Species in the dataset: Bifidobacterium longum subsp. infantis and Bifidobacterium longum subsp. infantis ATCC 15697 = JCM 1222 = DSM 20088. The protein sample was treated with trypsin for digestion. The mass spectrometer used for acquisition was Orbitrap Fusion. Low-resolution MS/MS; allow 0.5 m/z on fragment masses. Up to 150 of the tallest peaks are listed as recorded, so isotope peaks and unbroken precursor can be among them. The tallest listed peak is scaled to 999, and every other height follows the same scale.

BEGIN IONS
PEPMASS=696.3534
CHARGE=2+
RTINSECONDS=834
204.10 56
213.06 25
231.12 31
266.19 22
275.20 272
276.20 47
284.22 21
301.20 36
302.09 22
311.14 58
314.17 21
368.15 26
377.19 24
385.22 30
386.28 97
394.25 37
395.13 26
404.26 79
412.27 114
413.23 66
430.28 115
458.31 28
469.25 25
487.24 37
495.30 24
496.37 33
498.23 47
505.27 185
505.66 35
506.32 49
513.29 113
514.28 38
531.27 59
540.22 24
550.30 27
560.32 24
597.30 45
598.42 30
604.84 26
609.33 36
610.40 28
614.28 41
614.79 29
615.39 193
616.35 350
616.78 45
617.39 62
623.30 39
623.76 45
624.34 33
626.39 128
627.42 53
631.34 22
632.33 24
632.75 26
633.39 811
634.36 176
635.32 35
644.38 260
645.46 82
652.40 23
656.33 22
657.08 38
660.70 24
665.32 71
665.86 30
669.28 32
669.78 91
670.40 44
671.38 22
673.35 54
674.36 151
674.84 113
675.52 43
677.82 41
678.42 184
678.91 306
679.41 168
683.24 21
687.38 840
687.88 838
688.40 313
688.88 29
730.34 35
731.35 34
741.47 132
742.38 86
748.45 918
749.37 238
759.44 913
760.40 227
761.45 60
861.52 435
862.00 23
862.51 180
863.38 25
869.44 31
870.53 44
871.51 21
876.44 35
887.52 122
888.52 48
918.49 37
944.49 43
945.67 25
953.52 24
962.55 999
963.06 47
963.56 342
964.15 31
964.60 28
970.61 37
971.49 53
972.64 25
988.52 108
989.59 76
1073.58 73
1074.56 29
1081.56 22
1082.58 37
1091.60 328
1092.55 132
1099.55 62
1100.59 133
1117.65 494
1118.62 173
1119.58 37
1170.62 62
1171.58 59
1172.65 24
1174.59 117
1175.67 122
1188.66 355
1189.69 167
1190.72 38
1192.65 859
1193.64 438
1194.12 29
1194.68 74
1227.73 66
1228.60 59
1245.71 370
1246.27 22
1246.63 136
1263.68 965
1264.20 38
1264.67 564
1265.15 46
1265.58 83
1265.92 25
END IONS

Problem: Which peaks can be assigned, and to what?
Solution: 275.20 = y3, 284.22 = b3-NH3, 301.20 = b3, 386.28 = y4-H2O, 404.26 = y4, 412.27 = b4-H2O, 430.28 = b4, 505.27 = y5, 513.29 = b5-H2O, 531.27 = b5, 615.39 = y6-H2O, 626.39 = b6-H2O, 633.39 = y6, 634.36 = y6 M+1, 644.38 = b6, 645.46 = b6 M+1, 687.38 = precursor-H2O²⁺, 741.47 = b7-H2O, 748.45 = y7, 749.37 = y7 M+1, 759.44 = b7, 760.40 = b7 M+1, 861.52 = y8, 870.53 = b8-NH3, 871.51 = b8-NH3 M+1, 887.52 = b8, 888.52 = b8 M+1, 944.49 = y9-H2O, 945.67 = y9-H2O M+1, 962.55 = y9, 970.61 = b9-H2O, 971.49 = b9-NH3, 972.64 = b9-NH3 M+1, 988.52 = b9, 989.59 = b9 M+1, 1073.58 = y10-H2O, 1091.60 = y10, 1092.55 = y10 M+1, 1099.55 = b10-H2O, 1100.59 = b10-NH3, 1117.65 = b10, 1118.62 = b10 M+1, 1170.62 = b11-H2O, 1174.59 = y11-H2O, 1175.67 = y11-NH3, 1188.66 = b11, 1189.69 = b11 M+1, 1192.65 = y11, 1193.64 = y11 M+1, 1227.73 = b12-H2O, 1245.71 = b12, 1263.68 = y12

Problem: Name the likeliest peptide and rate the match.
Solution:
1) KATETIDQTEAGK: 99%

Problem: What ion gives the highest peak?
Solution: That peak, m/z 962.55, is y9: the last 9 residues (TIDQTEAGK), charge 1+.

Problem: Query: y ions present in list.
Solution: y3, y4, y5, y6, y7, y8, y9, y10, y11 and y12.